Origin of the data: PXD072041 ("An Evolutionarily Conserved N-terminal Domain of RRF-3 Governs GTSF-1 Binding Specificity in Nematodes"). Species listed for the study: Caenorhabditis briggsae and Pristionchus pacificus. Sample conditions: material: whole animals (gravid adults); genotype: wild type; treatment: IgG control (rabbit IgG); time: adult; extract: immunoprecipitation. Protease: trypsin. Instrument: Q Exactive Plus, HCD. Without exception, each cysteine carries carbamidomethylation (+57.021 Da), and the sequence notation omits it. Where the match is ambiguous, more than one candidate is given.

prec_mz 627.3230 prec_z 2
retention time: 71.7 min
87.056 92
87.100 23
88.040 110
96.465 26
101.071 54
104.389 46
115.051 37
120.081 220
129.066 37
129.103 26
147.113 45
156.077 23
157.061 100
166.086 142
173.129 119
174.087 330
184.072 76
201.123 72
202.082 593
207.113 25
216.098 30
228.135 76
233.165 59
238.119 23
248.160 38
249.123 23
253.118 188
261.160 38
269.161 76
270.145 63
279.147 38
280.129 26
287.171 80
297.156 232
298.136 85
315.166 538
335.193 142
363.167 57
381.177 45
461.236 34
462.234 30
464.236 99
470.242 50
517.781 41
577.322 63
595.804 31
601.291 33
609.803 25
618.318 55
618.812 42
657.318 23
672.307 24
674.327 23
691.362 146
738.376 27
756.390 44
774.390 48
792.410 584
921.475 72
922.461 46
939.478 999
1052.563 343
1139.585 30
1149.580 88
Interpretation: NSLFTNLESTK (confidence 99%)
Modified residues: none | Intensity explained: 79% | Bonds covered: 10 of 10 | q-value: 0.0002 | Source protein: Unc-54 (WBGene00117763, A0A2A6B7G8) | Organism: Pristionchus pacificus
Annotation:
87.056	a1
120.081	immonium F
129.103	y1-H2O
147.113	y1
173.129	SL-CO internal
174.087	a2
184.072	b2-H2O
201.123	SL internal
202.082	b2
216.098	TN internal
228.135	NL internal
233.165	LF-CO internal
248.160	y2
249.123	FT internal
261.160	LF internal
287.171	a3
297.156	b3-H2O
298.136	b3-NH3
315.166	b3
335.193	y3
363.167	FTN internal
461.236	y8-H2O^2
462.234	b4
464.236	y4
470.242	y8^2
517.781	y9-H2O^2
577.322	y5
618.318	p-H2O^2
618.812	p-NH3^2
691.362	y6
792.410	y7
921.475	y8-H2O
939.478	y8
1052.563	y9
1139.585	y10